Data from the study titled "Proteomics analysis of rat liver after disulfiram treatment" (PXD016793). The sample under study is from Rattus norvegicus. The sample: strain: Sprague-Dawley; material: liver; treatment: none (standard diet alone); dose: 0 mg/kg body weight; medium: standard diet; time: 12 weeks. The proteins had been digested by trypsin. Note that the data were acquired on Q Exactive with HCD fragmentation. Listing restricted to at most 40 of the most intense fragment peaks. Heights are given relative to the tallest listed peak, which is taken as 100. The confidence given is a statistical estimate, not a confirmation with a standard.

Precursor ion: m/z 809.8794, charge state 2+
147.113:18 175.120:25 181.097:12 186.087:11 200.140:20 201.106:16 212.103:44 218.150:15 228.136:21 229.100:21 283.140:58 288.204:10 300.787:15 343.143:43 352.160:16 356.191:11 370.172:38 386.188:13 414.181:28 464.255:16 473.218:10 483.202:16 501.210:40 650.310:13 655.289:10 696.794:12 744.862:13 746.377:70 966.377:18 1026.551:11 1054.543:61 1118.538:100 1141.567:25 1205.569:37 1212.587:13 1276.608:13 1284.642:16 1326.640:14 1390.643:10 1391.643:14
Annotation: 147.11 is y1, 218.15 is y2, 464.26 is y4, 650.31 is y6, 1118.54 is y10, 1205.57 is y11, 1276.61 is y12, 1390.64 is y13, 229.10 is b2, 343.14 is b3, 414.18 is b4, 501.21 is b5, 200.14 is y2-H2O, 746.38 is y7-NH3, 1054.54 is y10-CH4SO, 1141.57 is y11-CH4SO, 483.20 is b5-H2O, 201.11 is a2, 386.19 is a4, 473.22 is a5, 186.09 is internal NA, 212.10 is internal PN, 283.14 is internal PNA, 370.17 is internal PNAS, 655.29 is internal PEELAD, 1391.64 is y13 iso1
Best match: MPNASPEELADM(ox)VAK
Chance of being right: 99%
Alternative assignments: -
Modifications: oxidation on M12
Formula: C67H111N17O25S2
Precursor error: +4.0 ppm
Explained intensity: 79%
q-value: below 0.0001
Protein match: Vitamin D-binding protein (Gc, P04276)